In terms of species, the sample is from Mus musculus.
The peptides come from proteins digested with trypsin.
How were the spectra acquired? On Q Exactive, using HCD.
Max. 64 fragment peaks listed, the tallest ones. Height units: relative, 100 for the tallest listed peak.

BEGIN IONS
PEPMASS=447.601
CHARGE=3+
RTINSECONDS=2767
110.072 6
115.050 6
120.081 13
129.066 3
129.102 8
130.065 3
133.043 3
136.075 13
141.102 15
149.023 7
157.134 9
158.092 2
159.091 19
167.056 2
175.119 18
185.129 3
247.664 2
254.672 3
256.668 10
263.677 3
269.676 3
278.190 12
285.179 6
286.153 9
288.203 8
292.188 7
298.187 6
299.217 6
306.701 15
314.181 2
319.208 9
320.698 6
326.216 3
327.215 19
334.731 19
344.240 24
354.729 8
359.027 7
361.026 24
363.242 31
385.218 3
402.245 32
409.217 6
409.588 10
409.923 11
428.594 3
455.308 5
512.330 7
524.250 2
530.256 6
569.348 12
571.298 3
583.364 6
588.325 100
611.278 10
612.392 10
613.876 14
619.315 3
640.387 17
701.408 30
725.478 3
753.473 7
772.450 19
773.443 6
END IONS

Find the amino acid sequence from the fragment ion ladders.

Precursor neutral mass is 1339.781 Da (m/z 447.601, charge state 3+).

The y series goes from the C-terminus, and its starting value is water plus a proton (19.018):
y1 175.119: +156.101 = R
y2 288.203: +113.084 = L/I
y3 402.245: +114.042 = N
y4 588.325: +186.080 = W
y5 701.408: +113.083 = L/I
y6 772.450: +71.042 = A
Subtracting the last y ion from MH+: 568.34 = an unread stretch

Series: b; read from: N-terminus; start: a proton (1.007):
b(n) 327.215: +326.208 = an unread stretch
b(n) 569.348: +242.133 = a gap that fits E + L/I, or K + N (order open)
b(n) 640.387: +71.039 = A
b(n) 753.473: +113.086 = L/I

Partial sequence: [gap 326.208][gap 242.133]ALWNLR. L stands for leucine or isoleucine, which have the same mass.

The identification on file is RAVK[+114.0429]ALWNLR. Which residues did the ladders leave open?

326.208 Da is RAV, whose residues add up to 326.207.
242.133 Da is K[+114.0429], whose residues add up to 242.138.
The whole peptide comes to 1339.784 Da, against 1339.781 measured.

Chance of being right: 99%
Peak assignments:
157.134  int(AL-CO)
158.092  y1-NH3
159.091  immonium W
175.119  y1
185.129  int(AL)
285.179  b4++
286.153  y4-NH3++
288.203  y2
299.217  a3
314.181  int(K[+114.0429]A)
320.698  b5++
327.215  b3
385.218  y3-NH3
402.245  y3
569.348  b4
571.298  y4-NH3
588.325  y4
612.392  a5
640.387  b5
701.408  y5
725.478  a6
753.473  b6
772.450  y6